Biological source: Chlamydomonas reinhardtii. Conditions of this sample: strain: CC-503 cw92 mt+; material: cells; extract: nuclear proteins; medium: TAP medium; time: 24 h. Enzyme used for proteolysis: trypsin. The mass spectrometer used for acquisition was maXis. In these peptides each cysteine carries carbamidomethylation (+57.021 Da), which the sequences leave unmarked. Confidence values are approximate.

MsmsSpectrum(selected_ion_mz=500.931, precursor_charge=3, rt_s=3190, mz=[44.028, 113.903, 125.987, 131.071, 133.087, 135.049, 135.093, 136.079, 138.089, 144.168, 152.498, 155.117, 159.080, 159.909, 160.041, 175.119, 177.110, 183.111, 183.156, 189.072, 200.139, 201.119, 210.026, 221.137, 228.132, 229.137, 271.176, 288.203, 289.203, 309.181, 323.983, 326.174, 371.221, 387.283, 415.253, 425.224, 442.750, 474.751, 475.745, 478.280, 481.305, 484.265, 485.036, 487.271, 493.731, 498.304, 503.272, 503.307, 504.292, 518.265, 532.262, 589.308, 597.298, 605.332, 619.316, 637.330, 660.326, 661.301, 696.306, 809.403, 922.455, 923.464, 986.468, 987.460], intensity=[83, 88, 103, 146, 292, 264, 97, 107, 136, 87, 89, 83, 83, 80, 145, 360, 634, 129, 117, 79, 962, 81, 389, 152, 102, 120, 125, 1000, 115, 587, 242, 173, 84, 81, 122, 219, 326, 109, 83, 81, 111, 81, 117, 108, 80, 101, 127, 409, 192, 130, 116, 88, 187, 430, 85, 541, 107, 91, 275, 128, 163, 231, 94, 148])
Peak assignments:
175.119,y1
200.139,a2
228.132,b2
271.176,y2-17
288.203,y2
425.224,y10^3+
442.750,y7-64^2+
474.751,y7^2+
498.304,internal LDIR
532.262,y4
605.332,y10-64^2+
637.330,y10^2+
661.301,y5-18
Best hit: NLPLDIRM(ox)EDLR (confidence 90%)
Molecular formula: C63H109N19O21S
Organism: Chlamydomonas reinhardtii
Residues the ladder does not order: N1-L2, P3-D5, I6-M8, E9-D10